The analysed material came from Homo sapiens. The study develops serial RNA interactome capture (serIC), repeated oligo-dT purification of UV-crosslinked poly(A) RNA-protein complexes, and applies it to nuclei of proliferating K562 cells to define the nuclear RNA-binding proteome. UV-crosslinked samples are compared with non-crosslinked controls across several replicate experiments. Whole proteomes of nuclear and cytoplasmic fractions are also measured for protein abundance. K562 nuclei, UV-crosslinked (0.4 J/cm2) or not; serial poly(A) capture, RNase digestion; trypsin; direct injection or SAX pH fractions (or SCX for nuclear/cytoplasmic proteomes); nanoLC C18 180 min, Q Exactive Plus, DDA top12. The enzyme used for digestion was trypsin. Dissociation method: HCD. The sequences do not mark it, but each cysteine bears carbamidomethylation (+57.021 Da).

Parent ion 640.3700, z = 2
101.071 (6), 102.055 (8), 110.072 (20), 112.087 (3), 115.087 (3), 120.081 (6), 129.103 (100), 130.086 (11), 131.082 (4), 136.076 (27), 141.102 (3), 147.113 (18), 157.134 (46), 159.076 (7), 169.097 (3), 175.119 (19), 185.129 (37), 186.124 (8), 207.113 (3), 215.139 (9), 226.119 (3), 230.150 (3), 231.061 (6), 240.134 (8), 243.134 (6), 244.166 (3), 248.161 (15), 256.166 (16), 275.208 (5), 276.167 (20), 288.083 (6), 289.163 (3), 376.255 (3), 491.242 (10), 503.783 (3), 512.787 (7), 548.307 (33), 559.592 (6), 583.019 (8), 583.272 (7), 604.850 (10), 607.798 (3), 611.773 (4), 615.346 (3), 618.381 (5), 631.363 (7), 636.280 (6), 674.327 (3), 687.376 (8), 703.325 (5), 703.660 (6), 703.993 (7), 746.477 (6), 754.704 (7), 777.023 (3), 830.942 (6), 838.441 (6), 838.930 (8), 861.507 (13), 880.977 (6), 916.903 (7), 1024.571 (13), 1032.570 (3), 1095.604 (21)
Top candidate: ALAYDKLEKTK
Estimated confidence: 99%
Error: +5.5 ppm
From protein: Myosin-10 (MYH10, P35580)
Taxon: Homo sapiens
Residues whose order the peaks leave open: L7-E8
Fragment ions: 147.113 y1+, 248.161 y2+, 376.255 y3+, 618.381 y5+, 746.477 y6+, 861.507 y7+, 1024.571 y8+, 512.787 y8++, 1095.604 y9+, 548.307 y9++, 604.850 y10++, 185.129 b2+, 256.166 b3+, 1032.570 b9+, 129.103 y1-H2O+, 130.086 y1-NH3+, 230.150 y2-H2O+, 503.783 y8-H2O++, 157.134 a2+, 631.363 precursor-H2O++, 215.139 int LE-CO, 243.134 int LE, 102.055 imm E, 136.076 imm Y